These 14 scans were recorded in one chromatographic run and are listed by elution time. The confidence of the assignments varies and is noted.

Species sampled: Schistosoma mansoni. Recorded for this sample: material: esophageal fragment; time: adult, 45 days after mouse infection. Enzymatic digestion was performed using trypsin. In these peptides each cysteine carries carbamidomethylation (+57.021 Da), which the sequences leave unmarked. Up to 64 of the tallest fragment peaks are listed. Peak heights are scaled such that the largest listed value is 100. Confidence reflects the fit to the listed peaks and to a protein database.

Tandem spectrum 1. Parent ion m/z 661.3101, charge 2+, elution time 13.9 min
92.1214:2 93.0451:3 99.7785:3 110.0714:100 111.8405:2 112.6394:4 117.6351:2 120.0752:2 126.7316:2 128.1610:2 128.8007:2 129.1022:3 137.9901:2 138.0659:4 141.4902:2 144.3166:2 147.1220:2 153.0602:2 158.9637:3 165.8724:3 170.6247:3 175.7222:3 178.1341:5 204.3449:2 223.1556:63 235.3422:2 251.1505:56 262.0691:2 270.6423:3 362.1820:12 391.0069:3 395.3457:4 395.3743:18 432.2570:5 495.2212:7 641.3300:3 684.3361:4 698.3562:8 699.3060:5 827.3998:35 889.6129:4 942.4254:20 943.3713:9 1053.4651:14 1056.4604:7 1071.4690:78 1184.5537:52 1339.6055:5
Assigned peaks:
y3 +REK	432.2570
y5 +HE	698.3562
y6 +E	827.3998
y7 +D	942.4254
y8 +E	1071.4690
y9 +L	1184.5537
b2 +HL	251.1505
b4 +ED	495.2212
y1-H2O	129.1022
y8-H2O	1053.4651
b3-H2O	362.1820
a2	223.1556
immonium H	110.0714
Proposed sequence: HLEDEHEREK, 0.99
Mods: none; Molecular formula: C54H84N18O21; Neutral mass: 1320.606 Da; Order taken from the database: H6-E7, R8-K10

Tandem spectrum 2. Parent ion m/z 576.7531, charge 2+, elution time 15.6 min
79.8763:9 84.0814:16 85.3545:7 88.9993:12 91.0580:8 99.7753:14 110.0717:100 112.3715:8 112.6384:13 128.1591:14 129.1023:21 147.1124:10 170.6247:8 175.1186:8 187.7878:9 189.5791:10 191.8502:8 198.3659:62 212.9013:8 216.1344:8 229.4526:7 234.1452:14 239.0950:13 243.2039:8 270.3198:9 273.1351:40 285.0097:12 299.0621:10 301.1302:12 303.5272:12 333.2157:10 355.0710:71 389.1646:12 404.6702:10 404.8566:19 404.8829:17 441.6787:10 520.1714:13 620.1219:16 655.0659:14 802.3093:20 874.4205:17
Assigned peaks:
y1 +K	147.1124
y2 +S	234.1452
y3 +V	333.2157
b2 +HY	301.1302
y1-H2O	129.1023
y2-H2O	216.1344
a2	273.1351
internal DEQM(ox)	520.1714
immonium K-NH3	84.0814
immonium H	110.0717
Proposed sequence: HYDEQM(ox)VSK, 0.98
Mods: oxidation on M6; Molecular formula: C48H73N13O18S; Neutral mass: 1151.492 Da; Order taken from the database: H1-Y2, D3-M6

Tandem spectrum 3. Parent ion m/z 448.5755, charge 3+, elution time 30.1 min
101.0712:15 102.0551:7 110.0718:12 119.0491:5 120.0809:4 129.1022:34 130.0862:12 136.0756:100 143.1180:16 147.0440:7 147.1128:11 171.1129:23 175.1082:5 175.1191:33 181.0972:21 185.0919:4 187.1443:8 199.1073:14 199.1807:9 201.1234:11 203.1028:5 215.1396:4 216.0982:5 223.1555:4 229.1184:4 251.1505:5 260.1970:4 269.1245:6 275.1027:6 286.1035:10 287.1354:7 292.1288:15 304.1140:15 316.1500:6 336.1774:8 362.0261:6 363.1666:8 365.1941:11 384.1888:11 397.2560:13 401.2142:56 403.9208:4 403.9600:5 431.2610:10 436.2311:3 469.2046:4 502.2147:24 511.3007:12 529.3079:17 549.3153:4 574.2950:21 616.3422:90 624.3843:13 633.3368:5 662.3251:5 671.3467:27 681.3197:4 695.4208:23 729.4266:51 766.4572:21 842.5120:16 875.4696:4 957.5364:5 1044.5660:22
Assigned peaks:
y1 +R	175.1191
y3 +PE	401.2142
y4 +K	529.3079
y5 +S	616.3422
y6 +L	729.4266
y7 +L	842.5120
y8 +D	957.5364
y9 +S	1044.5660
b2 +PT	199.1073
b5 +TSD	502.2147
y2-NH3	287.1354
y3-NH3	384.1888
y4-H2O	511.3007
b2-H2O	181.0972
a2	171.1129
internal TT-CO	175.1082
internal TT-H2O	185.0919
internal LS	201.1234
internal TT	203.1028
internal DL	229.1184
internal TSD-H2O	286.1035
internal TSD	304.1140
internal SDL	316.1500
immonium E	102.0551
Proposed sequence: PTTSDLLSKPER, 0.99
Mods: none; Molecular formula: C57H98N16O21; Neutral mass: 1342.705 Da; Order taken from the database: P1-T2, P10-E11
Probably co-isolated: YQASQAALNHLK, charge 3, m/z 448.57; its peaks: y1 147.1128, y2 260.1970, b2 292.1288, b3 363.1666, y3 397.2560, y5 624.3843, y6 695.4208, y7 766.4572

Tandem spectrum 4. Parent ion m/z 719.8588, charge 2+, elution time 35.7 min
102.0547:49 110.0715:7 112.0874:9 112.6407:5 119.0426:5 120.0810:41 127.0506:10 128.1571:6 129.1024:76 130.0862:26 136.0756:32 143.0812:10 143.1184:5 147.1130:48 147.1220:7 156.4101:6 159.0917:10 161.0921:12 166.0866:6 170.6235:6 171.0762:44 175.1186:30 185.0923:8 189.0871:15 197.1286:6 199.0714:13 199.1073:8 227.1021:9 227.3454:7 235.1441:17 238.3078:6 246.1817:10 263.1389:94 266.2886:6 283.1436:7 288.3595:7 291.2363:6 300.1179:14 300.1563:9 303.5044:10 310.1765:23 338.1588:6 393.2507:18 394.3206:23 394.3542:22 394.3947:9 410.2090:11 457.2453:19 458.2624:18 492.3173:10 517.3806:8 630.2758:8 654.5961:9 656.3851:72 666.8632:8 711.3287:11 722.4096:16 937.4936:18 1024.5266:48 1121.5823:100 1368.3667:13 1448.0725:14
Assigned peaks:
y1 +K	147.1130
y2 +V	246.1817
y3 +F	393.2507
y4 +V	492.3173
y6 +ET	722.4096
y8 +NT	937.4936
y9 +S	1024.5266
y10 +P	1121.5823
b2 +TS	189.0871
y1-H2O	129.1024
y1-NH3	130.0862
b2-H2O	171.0762
b3-H2O	300.1179
a2	161.0921
internal PSNTET	630.2758
immonium E	102.0547
immonium F	120.0810
Proposed sequence: TSEPSNTETVFVK, 0.99
Mods: none; Molecular formula: C62H99N15O24; Neutral mass: 1437.703 Da; Order taken from the database: T1-S2, N6-T7, E8-T9

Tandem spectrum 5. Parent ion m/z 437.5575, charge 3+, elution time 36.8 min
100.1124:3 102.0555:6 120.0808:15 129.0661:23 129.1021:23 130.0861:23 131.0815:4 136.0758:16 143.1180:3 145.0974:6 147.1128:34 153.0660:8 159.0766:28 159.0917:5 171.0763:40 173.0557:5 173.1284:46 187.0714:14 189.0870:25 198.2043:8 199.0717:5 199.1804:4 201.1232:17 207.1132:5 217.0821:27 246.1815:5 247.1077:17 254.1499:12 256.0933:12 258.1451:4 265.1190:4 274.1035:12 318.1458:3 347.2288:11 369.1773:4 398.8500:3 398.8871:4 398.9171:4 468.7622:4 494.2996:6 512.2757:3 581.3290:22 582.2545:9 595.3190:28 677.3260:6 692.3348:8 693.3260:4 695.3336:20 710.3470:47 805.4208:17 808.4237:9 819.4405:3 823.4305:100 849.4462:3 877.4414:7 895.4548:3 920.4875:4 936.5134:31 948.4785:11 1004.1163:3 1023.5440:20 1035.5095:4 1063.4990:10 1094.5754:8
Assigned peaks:
y1 +K	147.1128
y4 +RYE	595.3190
y5 +D	710.3470
y6 +L	823.4305
y7 +L	936.5134
y7++	468.7622
y8 +S	1023.5440
y8++	512.2757
y9 +A	1094.5754
b2 +TD	217.0821
b9	1035.5095
y1-H2O	129.1021
y1-NH3	130.0861
y2-H2O	258.1451
y5-H2O	692.3348
y5-NH3	693.3260
y6-H2O	805.4208
b2-H2O	199.0717
a2	189.0870
internal AS-CO	131.0815
internal AS	159.0766
internal SL-CO	173.1284
internal DA	187.0714
internal SL	201.1232
internal DAS-H2O	256.0933
internal DAS	274.1035
immonium E	102.0555
immonium Y	136.0758
Proposed sequence: TDASLLDRYEK, 0.99
Mods: none; Molecular formula: C56H91N15O21; Neutral mass: 1309.651 Da; Order taken from the database: T1-D2, R8-Y9

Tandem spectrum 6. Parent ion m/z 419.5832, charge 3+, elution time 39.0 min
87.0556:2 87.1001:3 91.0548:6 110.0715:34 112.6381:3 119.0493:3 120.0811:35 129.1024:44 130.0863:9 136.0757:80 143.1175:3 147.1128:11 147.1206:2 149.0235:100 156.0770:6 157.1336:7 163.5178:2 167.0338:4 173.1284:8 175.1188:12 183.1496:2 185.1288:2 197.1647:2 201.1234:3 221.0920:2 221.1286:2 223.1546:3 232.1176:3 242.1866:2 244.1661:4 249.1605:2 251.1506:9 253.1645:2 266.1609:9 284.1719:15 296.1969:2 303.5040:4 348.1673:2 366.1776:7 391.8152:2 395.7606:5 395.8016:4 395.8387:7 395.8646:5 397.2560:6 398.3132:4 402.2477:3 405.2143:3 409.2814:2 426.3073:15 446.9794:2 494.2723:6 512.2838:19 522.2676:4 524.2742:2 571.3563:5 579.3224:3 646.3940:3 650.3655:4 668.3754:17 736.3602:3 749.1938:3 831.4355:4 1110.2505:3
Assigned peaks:
y1 +K	147.1128
y2 +H	284.1719
y3 +L	397.2560
y4 +D	512.2838
y6 +GV	668.3754
y7 +Y	831.4355
b2 +KL	242.1866
b4 +AL	426.3073
b6 +YG	646.3940
y1-H2O	129.1024
y1-NH3	130.0863
y2-H2O	266.1609
y4-H2O	494.2723
y6-H2O	650.3655
b3-NH3	296.1969
b4-NH3	409.2814
b5-H2O	571.3563
a4	398.3132
internal LA-CO	157.1336
internal LA	185.1288
internal YG	221.0920
internal LH-CO	223.1546
internal LH	251.1506
internal DLH	366.1776
internal ALYG	405.2143
immonium H	110.0715
immonium Y	136.0757
Proposed sequence: KLALYGVDLHK, 0.99
Mods: none; Molecular formula: C59H97N15O15; Neutral mass: 1255.728 Da; Order taken from the database: K1-L2, A3-L4

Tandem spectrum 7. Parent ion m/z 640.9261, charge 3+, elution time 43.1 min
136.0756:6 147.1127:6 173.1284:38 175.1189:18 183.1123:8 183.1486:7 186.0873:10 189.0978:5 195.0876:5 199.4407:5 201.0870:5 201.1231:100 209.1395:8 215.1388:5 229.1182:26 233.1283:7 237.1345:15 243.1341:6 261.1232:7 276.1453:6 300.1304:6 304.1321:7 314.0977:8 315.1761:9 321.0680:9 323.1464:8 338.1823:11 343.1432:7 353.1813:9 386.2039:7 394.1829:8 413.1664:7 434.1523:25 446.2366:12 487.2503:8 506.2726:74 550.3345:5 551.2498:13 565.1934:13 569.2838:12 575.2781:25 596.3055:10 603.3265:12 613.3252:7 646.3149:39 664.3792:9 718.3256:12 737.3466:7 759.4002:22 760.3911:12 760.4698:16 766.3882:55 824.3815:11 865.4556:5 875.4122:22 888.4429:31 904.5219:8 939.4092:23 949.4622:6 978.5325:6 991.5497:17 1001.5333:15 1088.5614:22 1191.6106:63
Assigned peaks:
y1 +K	147.1127
y4 +M(ox)EQ	551.2498
y6 +SV	737.3466
y7 +S	824.3815
y8 +D	939.4092
b2 +CC	321.0680
b3 +L	434.1523
b4 +M	565.1934
y3-H2O	386.2039
y4-CH4SO	487.2503
y8-CH4SO	875.4122
Proposed sequence: CCLMGCSIDSSVM(ox)EQK, 0.90
Mods: oxidation on M13; Molecular formula: C73H125N21O29S5; Neutral mass: 1919.756 Da; Order taken from the database: G5-I8, S11-V12, M13-Q15

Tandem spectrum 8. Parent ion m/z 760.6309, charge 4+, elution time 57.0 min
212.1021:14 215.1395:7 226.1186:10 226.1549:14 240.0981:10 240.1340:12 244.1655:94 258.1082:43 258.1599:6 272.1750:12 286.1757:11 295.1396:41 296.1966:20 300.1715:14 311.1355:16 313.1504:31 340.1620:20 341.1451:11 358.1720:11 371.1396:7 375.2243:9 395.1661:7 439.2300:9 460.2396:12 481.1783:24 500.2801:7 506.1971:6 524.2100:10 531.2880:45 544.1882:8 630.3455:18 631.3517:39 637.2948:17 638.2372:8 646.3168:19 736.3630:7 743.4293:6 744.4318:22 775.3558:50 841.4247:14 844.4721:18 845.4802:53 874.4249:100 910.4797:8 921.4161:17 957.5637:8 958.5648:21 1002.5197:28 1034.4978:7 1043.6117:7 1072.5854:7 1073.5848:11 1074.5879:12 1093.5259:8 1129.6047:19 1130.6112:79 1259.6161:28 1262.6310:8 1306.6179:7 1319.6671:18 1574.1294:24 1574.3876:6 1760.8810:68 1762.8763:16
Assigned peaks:
y4	531.2880
y5 +D	646.3168
y6 +E	775.3558
y7 +V	874.4249
y8 +K	1002.5197
y10 +EQ	1259.6161
y14	1760.8810
b4	358.1720
b3-H2O	226.1186
b4-H2O	340.1620
b4-NH3	341.1451
b16-H2O	1762.8763
internal SVV	286.1757
internal EQH	395.1661
internal EQHE	524.2100
Proposed sequence: SVGNSVVIEQHEPQYLEQKVEDELNR, 0.90
Mods: none; Molecular formula: C130H207N37O47; Neutral mass: 3038.494 Da; Order taken from the database: S1-N4, S5-E12, P13-L16, E17-Q18, E23-R26

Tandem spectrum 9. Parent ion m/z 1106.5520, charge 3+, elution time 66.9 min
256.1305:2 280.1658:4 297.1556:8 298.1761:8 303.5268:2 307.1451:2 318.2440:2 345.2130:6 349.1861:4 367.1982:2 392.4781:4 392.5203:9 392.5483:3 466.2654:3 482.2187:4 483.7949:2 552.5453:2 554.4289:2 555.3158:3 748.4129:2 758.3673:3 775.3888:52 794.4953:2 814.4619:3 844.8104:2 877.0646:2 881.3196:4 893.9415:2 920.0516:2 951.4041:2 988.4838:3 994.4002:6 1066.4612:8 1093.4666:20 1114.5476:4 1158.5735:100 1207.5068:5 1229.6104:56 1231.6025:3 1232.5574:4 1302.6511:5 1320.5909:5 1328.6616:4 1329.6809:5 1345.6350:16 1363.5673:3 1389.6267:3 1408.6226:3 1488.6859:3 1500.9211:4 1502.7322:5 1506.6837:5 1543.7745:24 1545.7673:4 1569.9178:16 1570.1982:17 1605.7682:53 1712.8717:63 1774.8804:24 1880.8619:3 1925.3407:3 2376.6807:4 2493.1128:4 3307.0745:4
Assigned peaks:
y3 +FCR	482.2187
y6 +PPV	775.3888
y10	1158.5735
y11 +A	1229.6104
y12 +V	1328.6616
y14 +SS	1502.7322
y16 +PL	1712.8717
b8	881.3196
b9 +I	994.4002
b10 +V	1093.4666
b11 +N	1207.5068
b12 +L	1320.5909
b14 +SV	1506.6837
b15 +V	1605.7682
y6-NH3	758.3673
b13-H2O	1389.6267
b14-H2O	1488.6859
internal PTG	256.1305
internal PLS-H2O	280.1658
internal PLS	298.1761
Proposed sequence: NPAGEDHCIVNLSVVPLSSVAPTGQPPVFCR, 0.90
Mods: only the fixed ones; Molecular formula: C144H229N41O45S2; Neutral mass: 3316.634 Da; Order taken from the database: N1-C8, S13-V14, P16-L17, P22-Q25, P26-V28, F29-R31

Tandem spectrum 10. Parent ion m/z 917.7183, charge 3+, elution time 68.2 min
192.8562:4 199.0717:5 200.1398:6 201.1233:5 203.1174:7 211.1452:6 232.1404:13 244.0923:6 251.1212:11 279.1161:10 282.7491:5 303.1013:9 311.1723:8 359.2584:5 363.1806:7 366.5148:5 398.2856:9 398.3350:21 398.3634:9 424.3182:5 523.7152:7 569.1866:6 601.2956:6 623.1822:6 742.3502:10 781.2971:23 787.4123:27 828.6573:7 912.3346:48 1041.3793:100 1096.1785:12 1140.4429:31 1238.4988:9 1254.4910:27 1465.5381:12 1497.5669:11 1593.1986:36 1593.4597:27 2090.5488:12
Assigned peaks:
y2 +GR	232.1404
y3 +M	363.1806
y6 +CEE	781.2971
y7 +M	912.3346
y8 +E	1041.3793
y9 +V	1140.4429
y10 +N	1254.4910
y13 +DGA	1497.5669
b2 +FM	279.1161
a2	251.1212
internal TV	201.1233
internal DGA	244.0923
Proposed sequence: FMLNGAMTVGTMDGANVEMCEEMGR, 0.90
Mods: only the fixed ones; Molecular formula: C110H179N31O39S6; Neutral mass: 2750.133 Da; Order taken from the database: F1-M2, L3-M12, D13-A15, C20-E22, G24-R25

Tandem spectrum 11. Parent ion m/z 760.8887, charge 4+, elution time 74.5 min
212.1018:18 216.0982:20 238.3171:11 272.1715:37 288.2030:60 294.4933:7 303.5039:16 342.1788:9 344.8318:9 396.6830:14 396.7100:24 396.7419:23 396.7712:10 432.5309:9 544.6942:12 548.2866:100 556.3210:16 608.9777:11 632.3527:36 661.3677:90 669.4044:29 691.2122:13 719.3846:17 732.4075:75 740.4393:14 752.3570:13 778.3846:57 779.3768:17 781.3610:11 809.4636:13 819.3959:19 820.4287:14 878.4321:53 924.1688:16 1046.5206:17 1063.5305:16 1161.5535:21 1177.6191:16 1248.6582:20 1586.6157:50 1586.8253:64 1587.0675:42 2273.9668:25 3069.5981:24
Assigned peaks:
y2 +LR	288.2030
y4 +ME	548.2866
y5 +I	661.3677
y6 +A	732.4075
y9 +ADQ	1046.5206
y10 +D	1161.5535
b6	556.3210
b7 +L	669.4044
b8 +A	740.4393
b10 +CY	1063.5305
internal NNL	342.1788
Proposed sequence: GRAGTILACYLAYKNNLDADQAIMELR, 0.90
Mods: only the fixed ones; Molecular formula: C131H214N38O41S2; Neutral mass: 3039.526 Da; Order taken from the database: G1-I6, C9-Y10, L11-L17, A19-Q21, M24-E25, L26-R27

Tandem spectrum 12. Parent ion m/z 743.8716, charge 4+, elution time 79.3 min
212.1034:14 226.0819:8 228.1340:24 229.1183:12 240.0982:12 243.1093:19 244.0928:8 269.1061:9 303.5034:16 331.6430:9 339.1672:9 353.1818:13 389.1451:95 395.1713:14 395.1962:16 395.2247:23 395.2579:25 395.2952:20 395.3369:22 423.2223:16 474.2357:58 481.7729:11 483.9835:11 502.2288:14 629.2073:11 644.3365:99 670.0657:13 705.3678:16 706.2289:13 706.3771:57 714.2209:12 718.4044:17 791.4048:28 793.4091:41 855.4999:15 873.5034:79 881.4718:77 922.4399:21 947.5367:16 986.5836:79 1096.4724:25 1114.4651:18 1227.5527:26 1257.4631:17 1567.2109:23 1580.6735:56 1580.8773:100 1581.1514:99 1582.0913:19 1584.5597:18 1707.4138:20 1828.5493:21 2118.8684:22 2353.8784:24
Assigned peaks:
y3 +FEK	423.2223
y6 +PSV	706.3771
y7 +S	793.4091
y20+++	791.4048
b9	1114.4651
b10 +I	1227.5527
b2-H2O	240.0982
b3-H2O	353.1818
b9-H2O	1096.4724
Proposed sequence: EQITEHFNDIINQLQDQLSPSVFEK, 0.90
Mods: none; Molecular formula: C131H202N34O45; Neutral mass: 2971.457 Da; Order taken from the database: E1-E5, H6-D9, I11-L18, P20-V22, F23-K25

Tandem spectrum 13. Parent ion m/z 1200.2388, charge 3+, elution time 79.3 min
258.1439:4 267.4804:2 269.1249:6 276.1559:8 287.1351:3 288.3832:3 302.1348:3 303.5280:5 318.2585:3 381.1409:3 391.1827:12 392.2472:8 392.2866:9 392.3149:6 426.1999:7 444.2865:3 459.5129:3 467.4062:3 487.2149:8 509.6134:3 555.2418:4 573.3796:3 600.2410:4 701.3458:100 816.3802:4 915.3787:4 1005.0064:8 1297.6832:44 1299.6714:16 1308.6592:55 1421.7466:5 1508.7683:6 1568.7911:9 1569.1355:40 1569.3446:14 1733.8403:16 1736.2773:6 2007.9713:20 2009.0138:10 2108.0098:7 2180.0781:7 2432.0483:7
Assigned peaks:
y2 +EK	276.1559
y3 +D	391.1827
y6 +PNV	701.3458
y7 +D	816.3802
y17	2009.0138
y17++	1005.0064
b3 +NAT	287.1351
b5 +EA	487.2149
y2-H2O	258.1439
y31-H2O++	1733.8403
b3-H2O	269.1249
b6-H2O	600.2410
b20-H2O	2180.0781
internal ATE	302.1348
internal VDPN	426.1999
internal PNVDE	555.2418
Proposed sequence: NATEAMTAADDWLSIPQLIRPEEMVDPNVDEK, 0.60; else something unlisted, 0.40
Neutral mass: 3597.695 Da

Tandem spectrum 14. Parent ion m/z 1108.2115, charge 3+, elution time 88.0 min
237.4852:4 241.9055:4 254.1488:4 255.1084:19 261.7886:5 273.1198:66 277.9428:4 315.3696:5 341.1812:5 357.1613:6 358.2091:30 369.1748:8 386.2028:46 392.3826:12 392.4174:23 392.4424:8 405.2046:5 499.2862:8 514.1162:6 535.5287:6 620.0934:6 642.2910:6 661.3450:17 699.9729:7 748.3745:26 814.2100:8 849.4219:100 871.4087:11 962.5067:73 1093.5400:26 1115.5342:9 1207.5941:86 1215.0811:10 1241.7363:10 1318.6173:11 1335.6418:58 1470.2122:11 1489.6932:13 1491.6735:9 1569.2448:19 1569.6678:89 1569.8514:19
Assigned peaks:
y6	661.3450
y7 +S	748.3745
y8 +T	849.4219
y9 +I	962.5067
y10 +M	1093.5400
y11 +N	1207.5941
y12 +Q	1335.6418
b3 +NTG	273.1198
b4 +I	386.2028
b5 +I	499.2862
b20++	1115.5342
y12-NH3	1318.6173
b3-H2O	255.1084
b4-NH3	369.1748
b6-NH3	642.2910
a4	358.2091
Proposed sequence: NTGIICTIGPACRTVEMLQNMITSGMNIAR, 0.90
Mods: only the fixed ones; Molecular formula: C136H236N42O44S5; Neutral mass: 3321.613 Da; Order taken from the database: N1-G3, C6-L18, G25-R30